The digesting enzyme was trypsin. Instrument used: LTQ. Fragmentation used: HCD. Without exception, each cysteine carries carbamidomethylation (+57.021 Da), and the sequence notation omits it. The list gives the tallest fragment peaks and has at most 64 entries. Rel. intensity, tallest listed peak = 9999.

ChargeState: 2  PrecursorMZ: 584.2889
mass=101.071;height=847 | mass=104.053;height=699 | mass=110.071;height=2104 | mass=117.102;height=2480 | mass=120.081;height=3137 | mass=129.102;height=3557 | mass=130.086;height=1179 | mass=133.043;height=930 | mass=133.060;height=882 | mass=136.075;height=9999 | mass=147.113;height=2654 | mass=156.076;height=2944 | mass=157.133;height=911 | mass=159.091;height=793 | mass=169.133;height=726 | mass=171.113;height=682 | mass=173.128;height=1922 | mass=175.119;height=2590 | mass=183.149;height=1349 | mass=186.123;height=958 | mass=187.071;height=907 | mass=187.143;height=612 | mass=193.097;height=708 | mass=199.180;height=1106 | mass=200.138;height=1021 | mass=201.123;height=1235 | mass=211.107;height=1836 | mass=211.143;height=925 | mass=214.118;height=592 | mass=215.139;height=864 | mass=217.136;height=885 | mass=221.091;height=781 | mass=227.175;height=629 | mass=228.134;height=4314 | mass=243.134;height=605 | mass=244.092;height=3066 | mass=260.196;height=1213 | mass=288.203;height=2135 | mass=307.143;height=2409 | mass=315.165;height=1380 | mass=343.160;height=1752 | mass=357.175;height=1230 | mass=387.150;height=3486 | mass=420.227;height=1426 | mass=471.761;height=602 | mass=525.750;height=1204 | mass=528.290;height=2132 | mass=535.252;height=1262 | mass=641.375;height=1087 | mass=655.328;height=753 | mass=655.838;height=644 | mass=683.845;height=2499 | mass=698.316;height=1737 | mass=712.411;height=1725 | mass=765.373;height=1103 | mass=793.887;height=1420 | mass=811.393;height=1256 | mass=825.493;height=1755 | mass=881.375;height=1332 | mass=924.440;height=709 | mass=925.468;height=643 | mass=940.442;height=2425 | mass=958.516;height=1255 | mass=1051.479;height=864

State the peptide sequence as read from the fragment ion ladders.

The precursor's neutral mass is 1166.563 Da, given m/z 584.2889 and charge 2+.

Starting from water plus a proton (19.018), the y series reads from the C-terminus:
y1 147.113: +128.095 = K
y2 307.143: +160.030 = C(+57.02)
y3 420.227: +113.084 = L/I
y4 535.252: +115.025 = D
y5 698.316: +163.064 = Y
y6 811.393: +113.077 = L/I
y7 940.442: +129.049 = E
What remains between the final y ion and the whole peptide (MH+)? 227.13 = perhaps A + R, or L/I + N, or Q + V (order unknown)

The b ions, taken from the N-terminus, build up from a proton (1.007):
b2 228.134: +227.127 = perhaps A + R, or L/I + N, or Q + V (order unknown)
b3 357.175: +129.041 = E

The steps fix [227.127 Da]ELYDLCK, where a mass stands for residues that they leave open. Each L may be isoleucine.

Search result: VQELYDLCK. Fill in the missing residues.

227.127 Da is VQ, whose residues add up to 227.127.
The whole peptide comes to 1166.564 Da, against 1166.563 measured.

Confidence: very strong, 99%
Peak assignments:
147.11 y1
307.14 y2
420.23 y3
535.25 y4
698.32 y5
811.39 y6
940.44 y7
228.13 b2
357.18 b3
129.10 y1-H2O
130.09 y1-NH3
1051.48 y8-NH3
525.75 y8-H2O++
211.11 b2-NH3
200.14 a2
101.07 immonium Q
133.04 immonium C(cam)
136.08 immonium Y